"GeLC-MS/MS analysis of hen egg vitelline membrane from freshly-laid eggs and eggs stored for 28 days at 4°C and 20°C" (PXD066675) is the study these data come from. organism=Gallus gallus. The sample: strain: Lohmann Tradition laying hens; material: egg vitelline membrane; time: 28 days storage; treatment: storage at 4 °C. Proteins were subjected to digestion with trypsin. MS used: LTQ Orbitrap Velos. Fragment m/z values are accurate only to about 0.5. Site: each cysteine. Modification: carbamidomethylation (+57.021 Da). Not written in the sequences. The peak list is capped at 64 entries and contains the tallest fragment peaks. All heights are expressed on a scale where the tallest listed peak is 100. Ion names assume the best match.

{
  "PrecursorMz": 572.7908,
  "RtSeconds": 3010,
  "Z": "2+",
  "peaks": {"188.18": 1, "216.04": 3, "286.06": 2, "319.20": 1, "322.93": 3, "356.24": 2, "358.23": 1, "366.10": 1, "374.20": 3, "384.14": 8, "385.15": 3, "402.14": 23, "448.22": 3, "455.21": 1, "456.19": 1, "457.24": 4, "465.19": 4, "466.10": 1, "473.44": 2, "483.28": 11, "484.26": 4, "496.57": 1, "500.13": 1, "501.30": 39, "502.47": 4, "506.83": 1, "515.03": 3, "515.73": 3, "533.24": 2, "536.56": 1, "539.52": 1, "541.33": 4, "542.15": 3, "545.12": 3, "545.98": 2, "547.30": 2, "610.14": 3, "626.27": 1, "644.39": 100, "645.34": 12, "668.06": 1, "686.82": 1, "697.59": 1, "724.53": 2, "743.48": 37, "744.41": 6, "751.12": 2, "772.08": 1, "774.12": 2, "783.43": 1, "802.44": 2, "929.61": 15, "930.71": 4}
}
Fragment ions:
m/z 319.20: y3 +GSR
m/z 448.22: y4 +E
m/z 644.39: y6 +PV
m/z 322.93: y6 2+
m/z 743.48: y7 +V
m/z 929.61: y8 +W
m/z 515.73: y9 2+ +T
m/z 216.04: b2 +NT
m/z 402.14: b3 +W
m/z 501.30: b4 +V
m/z 384.14: b3-H2O
m/z 483.28: b4-H2O
m/z 374.20: a3
m/z 473.44: a4
m/z 502.47: b4 isotope
m/z 645.34: y6 isotope
m/z 744.41: y7 isotope
m/z 930.71: y8 isotope
Ranking:
#1 NTWVPVEGSR | 0.99
Modifications: none
Formula: C50H77N15O16
Theoretical neutral mass: 1143.5673 Da
Bonds covered: 6 of 9
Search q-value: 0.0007
Protein: Zona pellucida sperm-binding protein 3 (ZP3, P79762)
Organism: Gallus gallus